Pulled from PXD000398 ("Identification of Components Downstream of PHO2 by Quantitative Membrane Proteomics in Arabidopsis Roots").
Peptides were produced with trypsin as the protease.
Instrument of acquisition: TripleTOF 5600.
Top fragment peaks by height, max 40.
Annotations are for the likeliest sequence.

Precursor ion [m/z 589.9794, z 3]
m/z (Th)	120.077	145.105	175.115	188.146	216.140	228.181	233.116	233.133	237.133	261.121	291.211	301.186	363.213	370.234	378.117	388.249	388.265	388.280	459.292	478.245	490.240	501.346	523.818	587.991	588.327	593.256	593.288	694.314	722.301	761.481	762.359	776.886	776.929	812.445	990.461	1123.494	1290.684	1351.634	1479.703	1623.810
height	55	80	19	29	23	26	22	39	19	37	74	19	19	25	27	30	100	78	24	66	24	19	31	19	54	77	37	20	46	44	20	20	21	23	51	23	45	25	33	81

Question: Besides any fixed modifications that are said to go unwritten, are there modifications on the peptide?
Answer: Yes, modified as follows: an iTRAQ 4-plex tag on the N-terminus and an iTRAQ 4-plex tag on K12.

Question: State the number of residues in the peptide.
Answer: 12 amino acid residues.

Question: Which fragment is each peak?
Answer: 291.211 is y1; 388.265 is y2; 501.346 is y3; 761.481 is y5; 459.292 is y6^2; 523.818 is y7^2; 588.327 is y8^2; 1290.684 is y9; 776.886 is y11^2; 363.213 is b2; 478.245 is b3; 593.256 is b4; 722.301 is b5; 694.314 is a5

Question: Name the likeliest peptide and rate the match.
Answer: [iTRAQ4plex]-AFDDEERPYLPK[iTRAQ4plex]
Conf.: near certain, 99%

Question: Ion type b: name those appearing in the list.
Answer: b2, b3, b4 and b5.

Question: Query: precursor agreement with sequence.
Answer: Against the calculated m/z of 589.9767, the error is +4.6 ppm.

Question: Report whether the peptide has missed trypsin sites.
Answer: None present.